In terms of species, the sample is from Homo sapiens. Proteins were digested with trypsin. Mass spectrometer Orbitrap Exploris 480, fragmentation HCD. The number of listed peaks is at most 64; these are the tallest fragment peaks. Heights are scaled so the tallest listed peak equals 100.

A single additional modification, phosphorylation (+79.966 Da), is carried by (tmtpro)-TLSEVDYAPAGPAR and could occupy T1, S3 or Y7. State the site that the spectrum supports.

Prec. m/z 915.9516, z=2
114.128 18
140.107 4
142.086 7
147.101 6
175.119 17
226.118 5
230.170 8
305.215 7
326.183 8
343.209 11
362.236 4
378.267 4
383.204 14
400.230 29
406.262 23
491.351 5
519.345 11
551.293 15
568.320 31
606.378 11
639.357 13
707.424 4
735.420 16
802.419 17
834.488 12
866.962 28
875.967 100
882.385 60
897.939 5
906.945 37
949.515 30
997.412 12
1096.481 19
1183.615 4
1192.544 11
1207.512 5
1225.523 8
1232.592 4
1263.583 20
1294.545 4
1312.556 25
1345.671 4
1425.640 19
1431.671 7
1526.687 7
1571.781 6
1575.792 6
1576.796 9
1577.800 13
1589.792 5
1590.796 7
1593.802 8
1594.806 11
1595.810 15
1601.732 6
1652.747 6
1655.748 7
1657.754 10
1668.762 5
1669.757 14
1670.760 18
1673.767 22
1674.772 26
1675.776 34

Ion(s) y8 at 882.385, b6 at 949.515 and y10 at 1096.481: match for Y7, no match for S3. Judged by y8 at 882.385, b6 at 949.515 and y12 at 1312.556, the fit is to Y7 and not to T1. With the modification at Y7, the peptide reads (tmtpro)-TLSEVDY(ph)APAGPAR.

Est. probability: 0.99
Assignments: y1 at 175.119, y3 at 343.209, y4 at 400.230, y6 at 568.320, y7 at 639.357, y8 at 882.385, y9 at 997.412, y10 at 1096.481, y11 at 1225.523, y12 at 1312.556, y13 at 1425.640, b1 at 406.262, b2 at 519.345, b3 at 606.378, b4 at 735.420, b5 at 834.488, b6 at 949.515, b7 at 1192.544, b8 at 1263.583, b10 at 1431.671, y3-17 at 326.183, y4-17 at 383.204, y6-17 at 551.293, y11-18 at 1207.512, y12-18 at 1294.545, a1 at 378.267, a2 at 491.351, a4 at 707.424, parent-98^2 at 866.962, parent-18^2 at 906.945, internal PAG at 226.118, cleaved tag at 305.215